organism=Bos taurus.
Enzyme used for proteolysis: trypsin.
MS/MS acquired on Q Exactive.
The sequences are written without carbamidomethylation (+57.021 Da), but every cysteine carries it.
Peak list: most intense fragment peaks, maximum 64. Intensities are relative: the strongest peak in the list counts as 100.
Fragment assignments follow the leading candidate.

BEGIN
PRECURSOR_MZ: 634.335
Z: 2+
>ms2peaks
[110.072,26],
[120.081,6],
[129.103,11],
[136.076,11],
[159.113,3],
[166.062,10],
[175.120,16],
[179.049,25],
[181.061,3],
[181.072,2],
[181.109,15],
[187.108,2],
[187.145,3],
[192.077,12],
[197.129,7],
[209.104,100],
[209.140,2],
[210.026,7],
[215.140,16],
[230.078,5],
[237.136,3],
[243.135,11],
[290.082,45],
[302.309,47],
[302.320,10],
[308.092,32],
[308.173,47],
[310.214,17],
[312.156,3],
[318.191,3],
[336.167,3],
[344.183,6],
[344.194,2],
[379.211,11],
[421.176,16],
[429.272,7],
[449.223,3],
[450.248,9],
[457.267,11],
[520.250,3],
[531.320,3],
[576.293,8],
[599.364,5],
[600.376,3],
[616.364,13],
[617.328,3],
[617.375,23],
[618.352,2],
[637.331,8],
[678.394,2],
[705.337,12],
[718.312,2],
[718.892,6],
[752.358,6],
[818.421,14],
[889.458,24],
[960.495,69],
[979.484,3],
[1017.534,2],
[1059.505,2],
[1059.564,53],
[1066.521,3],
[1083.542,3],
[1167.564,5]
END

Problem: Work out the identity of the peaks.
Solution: 175.120: y1, 576.293: y5, 705.337: y6, 818.421: y7, 889.458: y8, 960.495: y9, 1059.564: y10, 209.104: b2, 308.173: b3, 379.211: b4, 450.248: b5, 181.109: a2, 209.140: int(HV-CO), 215.140: int(LE-CO), 237.136: int(HV), 243.135: int(LE), 110.072: immonium H

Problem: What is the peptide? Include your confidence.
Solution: AHVAALEACAVR
Est. probability: 99%

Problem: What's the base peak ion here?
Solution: Assignment for m/z 209.104: b2, i.e. the first 2 residues (AH), charge 1+.

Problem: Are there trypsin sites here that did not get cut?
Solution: None were missed.

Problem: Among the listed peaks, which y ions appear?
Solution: y1, y5, y6, y7, y8, y9 and y10.